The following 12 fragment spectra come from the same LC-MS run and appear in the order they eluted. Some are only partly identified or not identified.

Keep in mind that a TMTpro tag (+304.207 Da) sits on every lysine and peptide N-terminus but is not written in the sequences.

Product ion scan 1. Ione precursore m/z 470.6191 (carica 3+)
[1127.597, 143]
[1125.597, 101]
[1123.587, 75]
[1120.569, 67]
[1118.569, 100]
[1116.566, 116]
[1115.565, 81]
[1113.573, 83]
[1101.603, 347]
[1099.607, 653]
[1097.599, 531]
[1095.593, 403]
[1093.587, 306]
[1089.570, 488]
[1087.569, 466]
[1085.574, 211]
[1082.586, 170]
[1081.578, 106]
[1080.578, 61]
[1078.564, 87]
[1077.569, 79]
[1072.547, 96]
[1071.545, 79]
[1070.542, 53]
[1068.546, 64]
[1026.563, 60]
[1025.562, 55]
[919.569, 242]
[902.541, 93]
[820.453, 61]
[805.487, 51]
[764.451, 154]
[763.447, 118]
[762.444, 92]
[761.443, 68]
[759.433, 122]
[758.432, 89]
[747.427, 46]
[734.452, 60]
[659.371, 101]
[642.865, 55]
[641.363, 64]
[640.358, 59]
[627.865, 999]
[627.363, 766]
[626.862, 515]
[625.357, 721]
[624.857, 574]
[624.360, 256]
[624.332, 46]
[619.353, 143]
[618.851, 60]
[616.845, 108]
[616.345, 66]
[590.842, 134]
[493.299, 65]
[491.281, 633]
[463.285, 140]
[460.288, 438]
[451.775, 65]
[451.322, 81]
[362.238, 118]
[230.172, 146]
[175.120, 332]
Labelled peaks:
175.120 → y1 +R
919.569 → y6
460.288 → y6^2
362.238 → b1 +G
491.281 → b2 +E
659.371 → b4 +PA
734.452 → y4-NH3
805.487 → y5-NH3
902.541 → y6-NH3
451.775 → y6-NH3^2
641.363 → b4-H2O
463.285 → a2
ID: GEPASGKR
Estimated confidence: uncertain
Neutral mass: 1408.835 Da

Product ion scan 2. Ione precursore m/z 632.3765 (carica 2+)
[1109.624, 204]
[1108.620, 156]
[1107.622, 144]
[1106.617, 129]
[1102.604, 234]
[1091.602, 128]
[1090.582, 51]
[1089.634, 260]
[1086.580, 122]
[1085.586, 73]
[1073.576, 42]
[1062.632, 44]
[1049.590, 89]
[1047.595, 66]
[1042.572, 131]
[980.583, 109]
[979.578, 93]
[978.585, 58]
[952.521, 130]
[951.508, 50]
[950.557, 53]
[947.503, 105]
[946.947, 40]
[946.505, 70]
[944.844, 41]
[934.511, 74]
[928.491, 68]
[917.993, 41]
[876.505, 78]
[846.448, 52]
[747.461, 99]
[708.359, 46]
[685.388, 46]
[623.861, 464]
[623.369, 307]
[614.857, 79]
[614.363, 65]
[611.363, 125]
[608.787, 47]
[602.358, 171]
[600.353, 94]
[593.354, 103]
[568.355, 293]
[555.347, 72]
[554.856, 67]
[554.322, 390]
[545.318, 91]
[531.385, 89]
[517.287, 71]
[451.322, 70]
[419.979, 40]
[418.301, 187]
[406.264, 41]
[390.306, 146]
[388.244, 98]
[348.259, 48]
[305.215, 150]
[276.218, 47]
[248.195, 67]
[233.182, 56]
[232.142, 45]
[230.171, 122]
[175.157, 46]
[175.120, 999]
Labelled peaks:
175.120 → y1 +R
388.244 → y3 +GR
517.287 → y4 +E
846.448 → y7 +LSE
418.301 → b1 +I
531.385 → b2 +L
747.461 → b4 +SE
876.505 → b5 +E
1089.634 → b7 +GR
545.318 → b7^2
390.306 → a1
623.369 → prec-H2O^2
623.861 → prec-NH3^2
305.215 → whole tag
ID: ILSEEGRR
Estimated confidence: outside chance
Neutral mass: 1262.738 Da

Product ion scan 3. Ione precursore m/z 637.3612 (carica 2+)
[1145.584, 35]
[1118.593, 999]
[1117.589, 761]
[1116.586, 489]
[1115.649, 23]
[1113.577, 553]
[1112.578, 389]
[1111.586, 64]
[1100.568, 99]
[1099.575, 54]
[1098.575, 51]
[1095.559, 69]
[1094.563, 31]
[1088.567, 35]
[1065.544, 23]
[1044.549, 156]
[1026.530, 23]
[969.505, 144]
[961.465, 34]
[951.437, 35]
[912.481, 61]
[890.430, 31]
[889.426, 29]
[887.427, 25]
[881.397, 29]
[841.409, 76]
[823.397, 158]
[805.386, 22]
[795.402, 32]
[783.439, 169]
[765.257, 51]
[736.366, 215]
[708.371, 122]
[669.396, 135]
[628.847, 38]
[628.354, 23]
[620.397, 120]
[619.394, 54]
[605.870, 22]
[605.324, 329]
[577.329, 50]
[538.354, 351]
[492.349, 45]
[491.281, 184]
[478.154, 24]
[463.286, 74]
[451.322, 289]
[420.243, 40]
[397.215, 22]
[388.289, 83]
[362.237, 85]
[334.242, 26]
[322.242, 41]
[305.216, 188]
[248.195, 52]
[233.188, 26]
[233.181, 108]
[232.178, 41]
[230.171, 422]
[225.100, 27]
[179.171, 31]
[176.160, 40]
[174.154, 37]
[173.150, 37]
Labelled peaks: -
ID: no confident match
Neutral mass: 1272.708 Da

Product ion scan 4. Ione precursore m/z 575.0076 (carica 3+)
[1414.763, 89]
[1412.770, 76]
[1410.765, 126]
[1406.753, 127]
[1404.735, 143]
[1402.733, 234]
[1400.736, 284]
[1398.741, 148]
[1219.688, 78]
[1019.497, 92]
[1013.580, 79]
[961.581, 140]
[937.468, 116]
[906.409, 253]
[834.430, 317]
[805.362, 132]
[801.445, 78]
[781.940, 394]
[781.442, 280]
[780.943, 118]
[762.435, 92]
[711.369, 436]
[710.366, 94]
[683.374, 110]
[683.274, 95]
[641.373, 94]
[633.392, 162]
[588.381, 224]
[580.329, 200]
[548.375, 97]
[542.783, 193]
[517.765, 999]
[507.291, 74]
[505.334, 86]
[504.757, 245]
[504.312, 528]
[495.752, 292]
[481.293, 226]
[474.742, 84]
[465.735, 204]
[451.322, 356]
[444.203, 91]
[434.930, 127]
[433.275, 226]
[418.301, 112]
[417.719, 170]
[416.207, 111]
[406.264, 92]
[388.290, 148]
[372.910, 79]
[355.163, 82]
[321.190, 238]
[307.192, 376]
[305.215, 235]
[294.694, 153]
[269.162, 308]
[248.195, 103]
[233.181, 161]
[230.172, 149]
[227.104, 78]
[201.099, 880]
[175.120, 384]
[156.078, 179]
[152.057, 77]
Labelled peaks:
175.120 → y1 +R
961.581 → y5
481.293 → y5^2
505.334 → b2 +SL
633.392 → b3 +Q
762.435 → b4 +E
305.215 → whole tag
ID: SLQEPEKQR
Estimated confidence: uncertain
Neutral mass: 1722.001 Da

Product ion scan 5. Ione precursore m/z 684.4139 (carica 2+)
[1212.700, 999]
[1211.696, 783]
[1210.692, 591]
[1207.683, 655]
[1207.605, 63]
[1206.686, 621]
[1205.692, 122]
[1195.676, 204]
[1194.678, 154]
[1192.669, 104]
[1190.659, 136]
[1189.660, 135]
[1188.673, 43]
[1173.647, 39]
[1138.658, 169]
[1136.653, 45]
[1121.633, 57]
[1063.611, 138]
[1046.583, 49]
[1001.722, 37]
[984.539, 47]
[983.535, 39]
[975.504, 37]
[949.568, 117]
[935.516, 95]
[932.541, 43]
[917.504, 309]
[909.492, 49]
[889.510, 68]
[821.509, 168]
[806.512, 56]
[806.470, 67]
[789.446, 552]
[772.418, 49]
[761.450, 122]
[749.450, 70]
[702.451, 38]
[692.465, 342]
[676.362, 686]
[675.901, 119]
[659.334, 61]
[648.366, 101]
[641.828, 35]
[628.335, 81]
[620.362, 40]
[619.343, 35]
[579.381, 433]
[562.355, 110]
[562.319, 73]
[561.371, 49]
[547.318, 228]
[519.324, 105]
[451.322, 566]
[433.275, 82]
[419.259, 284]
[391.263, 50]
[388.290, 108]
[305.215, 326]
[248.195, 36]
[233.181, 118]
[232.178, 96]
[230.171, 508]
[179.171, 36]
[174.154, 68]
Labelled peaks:
451.322 → y1 +K
579.381 → y2 +Q
692.465 → y3 +L
806.512 → y5 +GG
433.275 → b1 +Q
562.319 → b2 +E
619.343 → b3 +G
676.362 → b4 +G
789.446 → b5 +L
917.504 → b6 +Q
561.371 → y2-H2O
562.355 → y2-NH3
659.334 → b4-NH3
772.418 → b5-NH3
648.366 → a4
761.450 → a5
889.510 → a6
675.901 → prec-NH3^2
305.215 → whole tag
ID: QEGGLQK
Estimated confidence: favoured
Neutral mass: 1366.813 Da

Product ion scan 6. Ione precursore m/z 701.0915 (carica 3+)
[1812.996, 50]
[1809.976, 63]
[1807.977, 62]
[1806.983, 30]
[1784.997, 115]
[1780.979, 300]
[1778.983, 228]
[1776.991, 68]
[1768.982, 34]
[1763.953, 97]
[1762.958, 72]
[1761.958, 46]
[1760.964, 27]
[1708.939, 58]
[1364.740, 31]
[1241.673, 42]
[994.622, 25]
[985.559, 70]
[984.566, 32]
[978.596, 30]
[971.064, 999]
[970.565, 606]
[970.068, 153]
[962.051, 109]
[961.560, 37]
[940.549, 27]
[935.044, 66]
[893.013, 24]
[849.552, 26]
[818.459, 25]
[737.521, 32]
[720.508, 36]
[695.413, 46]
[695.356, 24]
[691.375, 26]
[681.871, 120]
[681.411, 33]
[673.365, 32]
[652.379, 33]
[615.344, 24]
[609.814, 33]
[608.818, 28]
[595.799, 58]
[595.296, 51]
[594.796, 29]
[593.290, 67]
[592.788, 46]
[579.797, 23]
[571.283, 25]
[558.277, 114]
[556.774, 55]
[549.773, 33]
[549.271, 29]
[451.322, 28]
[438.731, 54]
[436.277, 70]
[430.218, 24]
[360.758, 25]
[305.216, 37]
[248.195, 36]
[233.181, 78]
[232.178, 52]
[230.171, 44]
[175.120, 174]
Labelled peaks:
175.120 → y1 +R
720.508 → y3 +IK
360.758 → y3^2
849.552 → y4 +E
978.596 → y5 +E
1364.740 → y8 +QEE
737.521 → b1 +K
994.622 → b3 +QE
691.375 → b6^2 +EEE
961.560 → y5-NH3
695.413 → prec-NH3^3
305.216 → whole tag
ID: KQEEEEIKR
Estimated confidence: probable
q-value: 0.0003
From protein: IQ motif and SEC7 domain-containing protein 2 (Iqsec2, Q5DU25)
Neutral mass: 2100.253 Da
Order not fixed by the main ion series: Q2-E3, I7-K8

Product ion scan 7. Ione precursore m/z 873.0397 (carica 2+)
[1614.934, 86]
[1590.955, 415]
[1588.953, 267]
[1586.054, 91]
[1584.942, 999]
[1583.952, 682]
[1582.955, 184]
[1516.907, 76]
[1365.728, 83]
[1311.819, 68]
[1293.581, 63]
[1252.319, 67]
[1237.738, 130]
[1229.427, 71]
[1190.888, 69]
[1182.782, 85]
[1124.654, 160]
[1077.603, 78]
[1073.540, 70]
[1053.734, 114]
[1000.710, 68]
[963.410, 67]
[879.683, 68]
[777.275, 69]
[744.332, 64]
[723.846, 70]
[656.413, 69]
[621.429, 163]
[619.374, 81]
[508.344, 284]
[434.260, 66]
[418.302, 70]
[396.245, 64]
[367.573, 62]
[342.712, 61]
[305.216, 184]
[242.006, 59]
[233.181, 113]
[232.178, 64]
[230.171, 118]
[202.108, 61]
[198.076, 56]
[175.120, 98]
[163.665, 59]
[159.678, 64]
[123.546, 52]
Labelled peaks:
508.344 → y2 +GK
621.429 → y3 +L
1053.734 → y4 +K
1182.782 → y5 +E
1311.819 → y6 +E
656.413 → y6^2
434.260 → b1 +E
1124.654 → b4 +EEK
1237.738 → b5 +L
619.374 → b5^2
305.216 → whole tag
ID: EEEKLGK
Estimated confidence: favoured
Neutral mass: 1744.065 Da

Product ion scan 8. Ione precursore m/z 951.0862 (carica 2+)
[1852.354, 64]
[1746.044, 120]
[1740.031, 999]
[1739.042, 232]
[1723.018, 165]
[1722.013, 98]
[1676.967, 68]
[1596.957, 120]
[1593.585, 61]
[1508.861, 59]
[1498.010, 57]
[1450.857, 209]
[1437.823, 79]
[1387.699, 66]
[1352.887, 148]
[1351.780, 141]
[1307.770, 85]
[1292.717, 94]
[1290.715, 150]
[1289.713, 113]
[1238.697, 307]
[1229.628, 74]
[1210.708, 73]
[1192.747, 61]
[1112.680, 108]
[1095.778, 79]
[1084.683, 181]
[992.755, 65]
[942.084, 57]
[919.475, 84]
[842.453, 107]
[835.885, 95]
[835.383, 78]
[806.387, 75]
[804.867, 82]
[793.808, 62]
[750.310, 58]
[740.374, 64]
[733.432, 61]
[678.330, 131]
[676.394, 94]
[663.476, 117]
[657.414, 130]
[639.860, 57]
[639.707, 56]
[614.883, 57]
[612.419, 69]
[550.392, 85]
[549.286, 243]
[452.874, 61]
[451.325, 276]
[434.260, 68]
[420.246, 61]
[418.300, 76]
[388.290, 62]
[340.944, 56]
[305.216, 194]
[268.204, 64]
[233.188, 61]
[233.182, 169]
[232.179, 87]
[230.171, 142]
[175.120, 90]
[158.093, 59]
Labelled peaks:
451.325 → y1 +K
550.392 → y2 +V
663.476 → y3 +L
1095.778 → y4 +K
612.419 → y5^2 +Q
1352.887 → y6 +E
434.260 → b1 +E
549.286 → b2 +D
678.330 → b3 +E
806.387 → b4 +Q
1238.697 → b5 +K
1351.780 → b6 +L
676.394 → b6^2
1450.857 → b7 +V
1210.708 → a5
942.084 → prec-H2O^2
305.216 → whole tag
ID: EDEQKLVK
Estimated confidence: probable
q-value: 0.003
From protein: Unconventional myosin-Va (Myo5a, Q99104)
Neutral mass: 1900.158 Da
Order not fixed by the main ion series: none

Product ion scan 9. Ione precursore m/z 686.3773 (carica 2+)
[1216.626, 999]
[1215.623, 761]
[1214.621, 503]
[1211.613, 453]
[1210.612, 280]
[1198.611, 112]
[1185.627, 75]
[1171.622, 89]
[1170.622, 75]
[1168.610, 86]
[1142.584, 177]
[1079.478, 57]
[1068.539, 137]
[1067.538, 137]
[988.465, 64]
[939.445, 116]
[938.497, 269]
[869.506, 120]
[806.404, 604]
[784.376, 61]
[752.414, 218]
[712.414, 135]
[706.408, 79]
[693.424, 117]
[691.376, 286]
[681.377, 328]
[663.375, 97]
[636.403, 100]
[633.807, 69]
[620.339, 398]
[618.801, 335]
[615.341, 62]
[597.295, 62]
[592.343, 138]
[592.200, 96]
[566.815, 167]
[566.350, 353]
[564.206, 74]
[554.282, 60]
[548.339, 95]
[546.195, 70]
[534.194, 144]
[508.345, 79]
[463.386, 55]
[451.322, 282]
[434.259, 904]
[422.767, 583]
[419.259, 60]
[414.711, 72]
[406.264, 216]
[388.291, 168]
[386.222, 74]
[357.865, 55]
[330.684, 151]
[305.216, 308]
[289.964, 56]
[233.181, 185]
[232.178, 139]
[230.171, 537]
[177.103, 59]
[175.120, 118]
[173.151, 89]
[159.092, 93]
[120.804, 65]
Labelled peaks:
451.322 → y1 +K
566.350 → y2 +D
681.377 → y3 +D
752.414 → y4 +A
419.259 → b1 +N
620.339 → b3 +SN
691.376 → b4 +A
806.404 → b5 +D
548.339 → y2-H2O
592.343 → a3
663.375 → a4
305.216 → whole tag
ID: NSNADDK
Estimated confidence: favoured
Neutral mass: 1370.740 Da

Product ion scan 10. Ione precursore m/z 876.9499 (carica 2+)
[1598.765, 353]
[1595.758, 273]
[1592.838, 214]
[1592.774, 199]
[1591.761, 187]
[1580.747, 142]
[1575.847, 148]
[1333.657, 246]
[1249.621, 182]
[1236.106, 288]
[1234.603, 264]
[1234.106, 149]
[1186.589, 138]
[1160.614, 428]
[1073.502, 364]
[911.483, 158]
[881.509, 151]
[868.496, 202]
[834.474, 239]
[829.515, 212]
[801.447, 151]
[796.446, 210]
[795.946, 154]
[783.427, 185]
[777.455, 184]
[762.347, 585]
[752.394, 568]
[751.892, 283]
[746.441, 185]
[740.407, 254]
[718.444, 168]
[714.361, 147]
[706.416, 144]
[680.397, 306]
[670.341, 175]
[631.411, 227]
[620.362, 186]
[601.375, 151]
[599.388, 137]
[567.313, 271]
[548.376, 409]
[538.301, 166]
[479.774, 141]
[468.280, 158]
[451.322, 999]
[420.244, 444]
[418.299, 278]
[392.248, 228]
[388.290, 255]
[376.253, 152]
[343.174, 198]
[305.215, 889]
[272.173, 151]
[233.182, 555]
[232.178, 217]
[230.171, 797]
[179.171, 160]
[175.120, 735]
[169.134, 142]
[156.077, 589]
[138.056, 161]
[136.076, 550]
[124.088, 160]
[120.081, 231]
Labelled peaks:
175.120 → y1 +R
762.347 → y7
1073.502 → y10 +PVD
1186.589 → y11 +L
1333.657 → y12 +F
420.244 → b1 +D
567.313 → b2 +F
680.397 → b3 +L
777.455 → b4 +P
392.248 → a1
120.081 → immonium F
305.215 → whole tag
ID: DFLPVDTSNNNGR
Estimated confidence: favoured
Neutral mass: 1751.885 Da

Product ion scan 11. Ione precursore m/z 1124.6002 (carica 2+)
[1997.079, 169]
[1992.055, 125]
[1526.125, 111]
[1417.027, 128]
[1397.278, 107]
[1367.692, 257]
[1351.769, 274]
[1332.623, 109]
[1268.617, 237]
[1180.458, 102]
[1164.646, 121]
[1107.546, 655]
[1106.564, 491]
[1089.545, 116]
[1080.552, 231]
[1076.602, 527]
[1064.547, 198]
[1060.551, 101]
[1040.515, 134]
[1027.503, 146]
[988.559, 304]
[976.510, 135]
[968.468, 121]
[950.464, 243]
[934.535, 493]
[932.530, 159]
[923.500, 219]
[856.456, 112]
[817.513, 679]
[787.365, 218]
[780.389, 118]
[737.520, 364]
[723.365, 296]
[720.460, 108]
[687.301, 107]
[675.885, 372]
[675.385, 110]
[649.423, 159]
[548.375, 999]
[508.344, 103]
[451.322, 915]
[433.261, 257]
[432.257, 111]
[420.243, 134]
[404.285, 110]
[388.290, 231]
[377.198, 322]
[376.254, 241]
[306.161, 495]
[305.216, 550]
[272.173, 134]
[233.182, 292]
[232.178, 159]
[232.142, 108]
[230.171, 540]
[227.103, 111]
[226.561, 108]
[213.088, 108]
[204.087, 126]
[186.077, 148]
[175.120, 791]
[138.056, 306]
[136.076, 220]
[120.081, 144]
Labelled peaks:
451.322 → y1 +K
548.375 → y2 +P
649.423 → y3 +T
720.460 → y4 +A
817.513 → y5 +P
787.365 → b4
1040.515 → b7 +GPV
1332.623 → b9 +YE
723.365 → b4-CH4SO
780.389 → b5-CH4SO
976.510 → b7-CH4SO
1268.617 → b9-CH4SO
1367.692 → b10-CH4SO
136.076 → immonium Y
305.216 → whole tag
ID: GM(+15.99)YDGPVYEVPATPK
Estimated confidence: probable
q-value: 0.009
From protein: Dihydropyrimidinase-related protein 1 (Crmp1, P97427)
Neutral mass: 2247.186 Da
Order not fixed by the main ion series: G1-D4, G5-V7, Y8-E9

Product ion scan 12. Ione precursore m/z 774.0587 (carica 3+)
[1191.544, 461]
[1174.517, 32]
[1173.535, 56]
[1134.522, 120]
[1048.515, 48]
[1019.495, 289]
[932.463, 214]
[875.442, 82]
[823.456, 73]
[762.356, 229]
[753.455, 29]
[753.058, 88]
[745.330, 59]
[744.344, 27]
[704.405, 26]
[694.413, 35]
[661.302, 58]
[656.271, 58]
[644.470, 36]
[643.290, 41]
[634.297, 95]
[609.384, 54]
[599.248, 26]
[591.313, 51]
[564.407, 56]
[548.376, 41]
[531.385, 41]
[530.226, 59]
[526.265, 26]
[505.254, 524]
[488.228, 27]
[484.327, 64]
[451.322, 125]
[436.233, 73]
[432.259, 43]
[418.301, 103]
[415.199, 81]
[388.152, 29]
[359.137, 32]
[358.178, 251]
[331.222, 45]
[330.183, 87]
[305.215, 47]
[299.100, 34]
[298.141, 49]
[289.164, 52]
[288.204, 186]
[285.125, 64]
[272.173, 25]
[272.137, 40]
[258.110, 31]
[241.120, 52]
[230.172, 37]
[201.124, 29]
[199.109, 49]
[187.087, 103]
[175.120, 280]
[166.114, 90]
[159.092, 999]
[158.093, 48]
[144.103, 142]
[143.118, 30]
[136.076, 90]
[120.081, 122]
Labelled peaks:
175.120 → y1 +R
331.222 → y2 +R
166.114 → y2^2
526.265 → y8^2
418.301 → b1 +L
694.413 → b3 +FE
823.456 → b4 +E
158.093 → y1-NH3
120.081 → immonium F
136.076 → immonium Y
305.215 → whole tag
ID: LFEELAM(+15.99)DVYDEVDRR
Estimated confidence: uncertain
Neutral mass: 2319.154 Da

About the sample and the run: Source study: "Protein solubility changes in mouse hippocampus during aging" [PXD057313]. Source species: Mus musculus. The study examines how protein solubility changes in the mouse hippocampus during aging, profiling soluble and insoluble protein fractions. Samples from different ages and fractions were labelled with 18-plex TMT, pooled, and fractionated by basic pH reverse phase chromatography, so each run holds all conditions. Conditions of this sample: run type: fraction series; material: hippocampus; fraction: 40. Cleaved with trypsin. Instrument used: Orbitrap Exploris 480. Fragmentation used: HCD.